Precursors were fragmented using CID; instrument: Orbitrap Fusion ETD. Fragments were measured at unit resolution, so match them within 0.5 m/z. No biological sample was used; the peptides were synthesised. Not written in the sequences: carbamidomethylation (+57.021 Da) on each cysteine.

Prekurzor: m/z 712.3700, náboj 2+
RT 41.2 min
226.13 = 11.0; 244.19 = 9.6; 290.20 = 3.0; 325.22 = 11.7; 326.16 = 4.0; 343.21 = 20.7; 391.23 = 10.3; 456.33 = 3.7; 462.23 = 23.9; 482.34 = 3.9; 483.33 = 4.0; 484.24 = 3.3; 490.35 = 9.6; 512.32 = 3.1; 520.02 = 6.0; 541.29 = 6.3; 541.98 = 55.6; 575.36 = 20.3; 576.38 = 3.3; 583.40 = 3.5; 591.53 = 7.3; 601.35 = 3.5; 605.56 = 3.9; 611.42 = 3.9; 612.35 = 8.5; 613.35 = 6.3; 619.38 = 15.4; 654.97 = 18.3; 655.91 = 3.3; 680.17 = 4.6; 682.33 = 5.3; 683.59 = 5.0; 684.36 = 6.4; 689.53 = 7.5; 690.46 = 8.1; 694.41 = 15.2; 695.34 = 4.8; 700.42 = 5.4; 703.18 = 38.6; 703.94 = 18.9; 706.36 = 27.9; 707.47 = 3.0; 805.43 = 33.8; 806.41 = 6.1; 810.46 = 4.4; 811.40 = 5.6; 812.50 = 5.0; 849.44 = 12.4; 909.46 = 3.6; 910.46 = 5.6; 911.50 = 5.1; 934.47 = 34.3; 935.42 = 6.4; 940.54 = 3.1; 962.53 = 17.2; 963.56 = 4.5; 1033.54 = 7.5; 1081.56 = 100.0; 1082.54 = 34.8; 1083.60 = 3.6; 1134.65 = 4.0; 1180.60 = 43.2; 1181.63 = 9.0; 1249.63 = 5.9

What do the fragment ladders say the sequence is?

Precursor m/z = 712.3700, charge = 2+, neutral mass = 1422.725 Da.

With water plus a proton (19.018) as the starting point, the y ladder from the C-terminus reads:
y2 290.20: +271.18 = perhaps D + R (order unknown)
y3 391.23: +101.03 = T
y4 462.23: +71.00 = A
y5 575.36: +113.13 = L/I
y6 706.36: +131.00 = M
y7 805.43: +99.07 = V
y8 934.47: +129.04 = E
y9 1081.56: +147.09 = F
y10 1180.60: +99.04 = V
Delta mass, final y ion to intact peptide (MH+): 243.13 = perhaps D + K/Q, or E + N, or G + W, or R + S (order unknown)

The b series goes from the N-terminus, and its starting value is a proton (1.007):
b2 244.19: +243.18 = perhaps D + K/Q, or E + N, or G + W, or R + S (order unknown)
b3 343.21: +99.02 = V
b4 490.35: +147.14 = F
b5 619.38: +129.03 = E
b7 849.44: +230.06 = perhaps D + D, or E + T, or M + V (order unknown)
b8 962.53: +113.09 = L/I
b9 1033.54: +71.01 = A
b10 1134.65: +101.11 = T
b11 1249.63: +114.98 = D
Final b -> MH+ less water: 156.09 = R

Together the steps give <gap 243.18>VFEVMLATDR, with each open stretch written as its mass. L = Leu or Ile.

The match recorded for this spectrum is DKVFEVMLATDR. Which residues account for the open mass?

- DK: calculated 243.122, observed 243.18
Calculated mass 1422.718 Da; observed 1422.725 Da.

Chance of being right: 99%
Ions assigned:
1081.56 y9
1180.60 y10
703.18 p-H2O++
1082.54 y9 iso1
934.47 y8
805.43 y7
706.36 y6
462.23 y4
343.21 b3
575.36 y5
654.97 y11++
962.53 b8
619.38 b5
849.44 b7
325.22 b3-H2O
226.13 b2-H2O
391.23 y3
244.19 b2
490.35 b4
1181.63 y10 iso1
690.46 a6
1033.54 b9
935.42 y8 iso1
541.29 y9++
806.41 y7 iso1
1249.63 b11
700.42 b6-H2O
963.56 b8 iso1
1134.65 b10
601.35 b5-H2O
576.38 y5 iso1
290.20 y2
707.47 y6 iso1